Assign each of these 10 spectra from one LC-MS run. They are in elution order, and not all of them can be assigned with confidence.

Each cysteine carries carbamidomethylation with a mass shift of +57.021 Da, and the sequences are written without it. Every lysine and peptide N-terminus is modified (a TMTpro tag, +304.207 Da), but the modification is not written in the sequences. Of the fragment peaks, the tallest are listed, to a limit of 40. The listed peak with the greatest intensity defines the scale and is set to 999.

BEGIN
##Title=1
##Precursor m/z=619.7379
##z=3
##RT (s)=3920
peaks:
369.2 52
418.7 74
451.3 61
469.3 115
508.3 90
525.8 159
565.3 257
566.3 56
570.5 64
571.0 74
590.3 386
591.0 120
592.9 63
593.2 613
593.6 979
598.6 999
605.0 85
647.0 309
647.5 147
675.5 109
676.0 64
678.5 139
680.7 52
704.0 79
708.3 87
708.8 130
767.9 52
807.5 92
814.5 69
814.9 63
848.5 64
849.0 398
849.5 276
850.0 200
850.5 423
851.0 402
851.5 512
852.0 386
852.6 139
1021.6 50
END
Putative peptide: KVTLELGGK
Conf.: very high, 99%
Chemical formula: C66[13C]21H152N14[15N]6O22
Theoretical neutral mass: 1856.1917 Da
Explained intensity: 24%
Protein: Aldehyde dehydrogenase (KY5_5045c, A0A291QF28)
Annotation:
369.2,b1^2+
418.7,b2^2+
451.3,y1
469.3,b3^2+
508.3,y2
525.8,b4^2+
565.3,y3
566.3,y3 isotope
590.3,b5^2+
647.0,b6^2+
675.5,b7^2+
678.5,y4
704.0,b8^2+
807.5,y5
1021.6,y7

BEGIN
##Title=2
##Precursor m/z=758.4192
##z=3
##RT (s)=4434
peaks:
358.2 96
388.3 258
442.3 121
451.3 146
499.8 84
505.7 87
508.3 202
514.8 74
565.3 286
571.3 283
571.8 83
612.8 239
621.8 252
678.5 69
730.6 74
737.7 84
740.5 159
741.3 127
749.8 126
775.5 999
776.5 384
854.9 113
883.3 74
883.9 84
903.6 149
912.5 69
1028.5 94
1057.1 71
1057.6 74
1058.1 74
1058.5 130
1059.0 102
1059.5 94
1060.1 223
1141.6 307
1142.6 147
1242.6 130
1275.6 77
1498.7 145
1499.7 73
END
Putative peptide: STGPYSMITQQPLGGK
Conf.: very high, 99%
Chemical formula: C88[13C]14H167N21[15N]4O30S
Theoretical neutral mass: 2272.2382 Da
Explained intensity: 72%
Protein: DNA-directed RNA polymerase subunit beta (rpoB, A0A291QE99)
Annotation:
388.3,y5^2+
451.3,y1
508.3,y2
514.8,b7^2+
565.3,y3
571.3,b8^2+
612.8,b9-H2O^2+
621.8,b9^2+
678.5,y4
749.8,b11^2+
775.5,y5
776.5,y5 isotope
854.9,b13^2+
883.9,b14^2+
903.6,y6
912.5,b15^2+
1028.5,b7
1141.6,b8
1142.6,b8 isotope
1242.6,b9
1498.7,b11
1499.7,b11 isotope

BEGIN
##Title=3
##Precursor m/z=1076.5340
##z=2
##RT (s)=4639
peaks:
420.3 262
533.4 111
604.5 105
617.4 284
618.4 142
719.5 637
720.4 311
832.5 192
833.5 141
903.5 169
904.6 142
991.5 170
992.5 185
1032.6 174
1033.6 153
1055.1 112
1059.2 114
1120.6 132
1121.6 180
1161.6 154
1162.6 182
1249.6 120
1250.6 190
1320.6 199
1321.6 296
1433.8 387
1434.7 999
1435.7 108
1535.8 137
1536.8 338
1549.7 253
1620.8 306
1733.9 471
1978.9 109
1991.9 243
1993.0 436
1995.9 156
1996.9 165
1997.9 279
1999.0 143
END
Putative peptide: DIADLAEETGTDEEALR
Conf.: very high, 99%
Chemical formula: C83[13C]7H147N21[15N]2O37
Theoretical neutral mass: 2151.0504 Da
Explained intensity: 39%
Protein: O-methyltransferase (KY5_0301, A0A291Q0Q7)
Annotation:
420.3,b1
533.4,b2
604.5,b3
617.4,y5
618.4,y5 isotope
719.5,b4
720.4,b4 isotope
832.5,b5
903.5,b6
991.5,y9
1032.6,b7
1120.6,y10
1161.6,b8
1249.6,y11
1320.6,y12
1433.8,y13
1535.8,b12

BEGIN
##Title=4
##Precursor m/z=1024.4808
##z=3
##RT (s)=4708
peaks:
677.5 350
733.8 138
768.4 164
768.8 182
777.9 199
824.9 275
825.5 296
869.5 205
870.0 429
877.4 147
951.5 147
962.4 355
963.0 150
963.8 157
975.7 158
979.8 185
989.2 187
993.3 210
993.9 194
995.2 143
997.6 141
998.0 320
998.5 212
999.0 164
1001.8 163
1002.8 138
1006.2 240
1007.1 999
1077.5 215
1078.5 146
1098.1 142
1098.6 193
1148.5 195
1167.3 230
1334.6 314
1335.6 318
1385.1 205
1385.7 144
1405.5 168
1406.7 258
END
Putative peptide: SREEFAAEEISIAGEAAEAEEEDER
Conf.: high, 90%
Chemical formula: C121[13C]7H200N32[15N]2O53
Theoretical neutral mass: 3070.4176 Da
Explained intensity: 34%
Protein: Integral membrane bound transporter domain-containing protein (KY5_7870c, A0A291QMV3)
Annotation:
733.8,b10^2+
869.5,b13^2+
877.4,y7
962.4,b15^2+
998.0,b16^2+
1006.2,y8
1077.5,y9
1078.5,y9 isotope
1098.1,b18^2+
1148.5,y10
1334.6,y12
1335.6,b9-H2O
1385.1,b23^2+
1405.5,y13

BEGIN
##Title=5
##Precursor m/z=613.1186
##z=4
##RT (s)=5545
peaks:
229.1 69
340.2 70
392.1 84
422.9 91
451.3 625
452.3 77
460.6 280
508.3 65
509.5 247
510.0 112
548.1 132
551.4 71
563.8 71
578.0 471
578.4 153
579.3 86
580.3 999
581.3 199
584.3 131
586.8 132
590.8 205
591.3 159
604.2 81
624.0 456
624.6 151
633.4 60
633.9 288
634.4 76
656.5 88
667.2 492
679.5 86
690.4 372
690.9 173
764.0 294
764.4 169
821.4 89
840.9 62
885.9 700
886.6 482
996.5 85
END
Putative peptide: KPFSVVLFDEVEK
Conf.: very high, 99%
Chemical formula: C97[13C]21H188N18[15N]6O30
Theoretical neutral mass: 2448.4450 Da
Explained intensity: 45%
Annotation:
340.2,y3^2+
451.3,y1
452.3,y1 isotope
580.3,y2
581.3,y2 isotope
584.3,b5^2+
633.9,b6^2+
679.5,y3
690.4,b7^2+
764.0,b8^2+
821.4,b9^2+
885.9,b10^2+

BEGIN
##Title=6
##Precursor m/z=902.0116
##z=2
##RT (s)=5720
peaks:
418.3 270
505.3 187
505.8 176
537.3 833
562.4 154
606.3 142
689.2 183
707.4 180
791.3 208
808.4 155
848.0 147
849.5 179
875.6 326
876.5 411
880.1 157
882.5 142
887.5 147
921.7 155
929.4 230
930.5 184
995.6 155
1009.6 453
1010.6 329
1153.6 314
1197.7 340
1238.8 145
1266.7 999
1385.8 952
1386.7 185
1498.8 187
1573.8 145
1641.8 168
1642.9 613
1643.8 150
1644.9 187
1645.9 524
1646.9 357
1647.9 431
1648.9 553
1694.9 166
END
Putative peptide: LGMFELTGLPPAPR
Conf.: very high, 99%
Chemical formula: C77[13C]7H136N18[15N]2O21S
Theoretical neutral mass: 1802.0085 Da
Explained intensity: 42%
Protein: Chaperone protein DnaK (dnaK, A0ABY3WRG9)
Annotation:
418.3,b1
537.3,y5
606.3,b3
707.4,y7
808.4,y8
882.5,b5
921.7,y9
995.6,b6
1153.6,b8
1197.7,y11
1238.8,a9
1266.7,b9
1385.8,y13
1386.7,y13 isotope

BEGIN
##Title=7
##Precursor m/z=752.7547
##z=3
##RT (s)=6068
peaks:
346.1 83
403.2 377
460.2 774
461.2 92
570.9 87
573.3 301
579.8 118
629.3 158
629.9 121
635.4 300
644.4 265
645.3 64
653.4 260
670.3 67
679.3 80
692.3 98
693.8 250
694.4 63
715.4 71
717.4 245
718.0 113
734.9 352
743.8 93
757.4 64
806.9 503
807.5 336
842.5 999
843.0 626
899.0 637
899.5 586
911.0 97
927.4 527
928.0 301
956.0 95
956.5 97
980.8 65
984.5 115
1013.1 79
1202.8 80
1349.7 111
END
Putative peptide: LDALPADSAVELLALGGGGGR
Conf.: high, 90%
Chemical formula: C92[13C]7H167N25[15N]2O32
Theoretical neutral mass: 2255.2446 Da
Explained intensity: 60%
Protein: Transcriptional regulator, SARP family (KY5_4192c, A0A291QBN4)
Annotation:
346.1,y4
403.2,y5
460.2,y6
461.2,y6 isotope
573.3,y7
579.8,b9^2+
629.3,b10^2+ or y14^2+
644.4,y8
645.3,y8 isotope
693.8,b11^2+
717.4,b4
757.4,y9
806.9,b13^2+
842.5,b14^2+
899.0,b15^2+
911.0,y20-H2O^2+
927.4,b16^2+
956.5,b17^2+
984.5,b18^2+
1013.1,b19^2+

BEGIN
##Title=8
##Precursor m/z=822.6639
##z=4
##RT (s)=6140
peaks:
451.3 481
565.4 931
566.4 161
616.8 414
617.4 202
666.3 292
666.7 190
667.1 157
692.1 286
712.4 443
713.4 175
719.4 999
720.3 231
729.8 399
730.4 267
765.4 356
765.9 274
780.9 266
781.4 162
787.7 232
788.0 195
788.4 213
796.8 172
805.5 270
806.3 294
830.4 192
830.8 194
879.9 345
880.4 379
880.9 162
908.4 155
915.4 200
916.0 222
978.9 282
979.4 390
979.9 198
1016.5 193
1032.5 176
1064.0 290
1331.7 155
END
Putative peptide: DIWPSEAEVNDVVANSIGEDMFNK
Conf.: moderate, 80%
Runners-up: DIWPSEAEVNDVVANAIGEDM[Oxidation]FNK - very low, 10%
The evidence is split between these peptides.
Annotation under the best match:
451.3,y1
565.4,y2
566.4,y2 isotope
616.8,b8^2+
712.4,y3
713.4,y3 isotope
719.4,b3
720.3,b3 isotope
729.8,y10^2+
765.4,y11^2+
788.4,a4
830.8,b12^2+
880.4,b13^2+
915.4,b14^2+
979.4,y15^2+
1016.5,b16^2+
1032.5,b6
1331.7,b9

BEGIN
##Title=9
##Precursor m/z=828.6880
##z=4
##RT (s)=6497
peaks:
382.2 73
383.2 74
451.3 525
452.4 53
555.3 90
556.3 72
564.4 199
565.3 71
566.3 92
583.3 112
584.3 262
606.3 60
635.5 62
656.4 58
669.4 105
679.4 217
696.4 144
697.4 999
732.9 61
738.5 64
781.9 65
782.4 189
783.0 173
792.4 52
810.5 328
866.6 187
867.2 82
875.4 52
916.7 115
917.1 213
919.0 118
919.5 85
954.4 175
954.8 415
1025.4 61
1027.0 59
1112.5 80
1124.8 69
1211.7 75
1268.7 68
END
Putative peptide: IFQEEIFGPVVSVSSFNDFDDAIK
Conf.: high, 90%
Chemical formula: C141[13C]14H233N29[15N]4O46
Theoretical neutral mass: 3310.7259 Da
Explained intensity: 22%
Protein: Aldehyde dehydrogenase (KY5_0560, A0A291Q245)
Annotation:
451.3,y1
452.4,y1 isotope
564.4,y2
635.5,y3
738.5,y10^2+
781.9,y11^2+
919.0,b14^2+
1027.0,b16-H2O^2+
1124.8,y18^2+
1211.7,b7
1268.7,b8

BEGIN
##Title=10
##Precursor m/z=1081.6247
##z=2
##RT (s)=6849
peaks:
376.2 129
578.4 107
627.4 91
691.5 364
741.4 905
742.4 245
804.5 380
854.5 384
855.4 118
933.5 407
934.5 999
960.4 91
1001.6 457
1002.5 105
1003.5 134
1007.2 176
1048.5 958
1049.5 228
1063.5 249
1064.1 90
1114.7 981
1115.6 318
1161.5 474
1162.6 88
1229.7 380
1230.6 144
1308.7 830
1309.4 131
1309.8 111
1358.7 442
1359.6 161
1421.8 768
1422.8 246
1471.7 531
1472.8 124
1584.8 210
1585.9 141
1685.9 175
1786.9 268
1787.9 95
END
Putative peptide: ATTLLEDLFLPNLLER
Conf.: very high, 99%
Chemical formula: C93[13C]7H165N21[15N]2O29
Theoretical neutral mass: 2161.2319 Da
Explained intensity: 85%
Protein: EhpF (KY5_6965c, A0A291QKJ4)
Annotation:
376.2,b1
578.4,b3
627.4,y5-NH3
691.5,b4
741.4,y6
742.4,y6 isotope
804.5,b5
854.5,y7
855.4,y7 isotope
933.5,b6
1001.6,y8
1002.5,y8 isotope
1048.5,b7
1049.5,b7 isotope
1114.7,y9
1115.6,y9 isotope
1161.5,b8
1162.6,b8 isotope
1229.7,y10
1230.6,y10 isotope
1308.7,b9
1358.7,y11
1359.6,y11 isotope
1421.8,b10
1422.8,b10 isotope
1471.7,y12
1472.8,y12 isotope
1584.8,y13
1585.9,y13 isotope
1685.9,y14
1786.9,y15
1787.9,y15 isotope

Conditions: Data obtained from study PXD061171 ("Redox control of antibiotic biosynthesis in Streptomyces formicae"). Source species: Streptomyces formicae. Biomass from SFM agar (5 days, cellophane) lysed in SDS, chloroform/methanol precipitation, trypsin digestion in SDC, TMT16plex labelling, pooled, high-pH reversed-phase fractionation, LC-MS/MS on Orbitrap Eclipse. Proteins were cut into peptides with trypsin. Spectra were acquired by CID fragmentation; the instrument was Orbitrap Eclipse. Fragment masses are of low resolution, good to about 0.5 m/z.